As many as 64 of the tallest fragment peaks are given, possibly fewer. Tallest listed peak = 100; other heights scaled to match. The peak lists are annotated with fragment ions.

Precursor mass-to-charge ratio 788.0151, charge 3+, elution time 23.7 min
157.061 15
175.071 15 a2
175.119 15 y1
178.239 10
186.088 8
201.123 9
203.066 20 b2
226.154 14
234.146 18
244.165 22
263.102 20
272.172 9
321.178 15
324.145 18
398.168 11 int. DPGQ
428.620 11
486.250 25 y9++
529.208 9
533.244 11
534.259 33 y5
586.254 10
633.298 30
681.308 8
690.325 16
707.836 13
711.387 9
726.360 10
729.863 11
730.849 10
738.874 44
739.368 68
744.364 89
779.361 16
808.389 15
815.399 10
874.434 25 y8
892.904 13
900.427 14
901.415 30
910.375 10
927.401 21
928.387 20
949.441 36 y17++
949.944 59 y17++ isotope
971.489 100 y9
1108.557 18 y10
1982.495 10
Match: SDFDPGQDTYQHPPKDSSGQR
Posterior probability: 0.90
Precursor mass error: -1.0 ppm | Matched intensity: 35% | Backbone bonds with an ion: 7 of 20 | Neutral mass: 2361.023 Da | Stretches of unproven order: S1-D2, F3-D4, P5-Q11, P14-D16, S17-Q20

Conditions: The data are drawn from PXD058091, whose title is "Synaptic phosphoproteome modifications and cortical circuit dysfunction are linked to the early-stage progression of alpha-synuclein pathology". Organism(s): Mus musculus. Recorded for this sample: strain: C57; material: sensorimotor cortex homogenate; treatment: alpha-synuclein preformed fibrils; time: 3 months post-injection; extract: phosphopeptide enrichment (PolyMAC). The enzyme used for digestion was trypsin. Instrument: Orbitrap Fusion Lumos (fragmentation by HCD).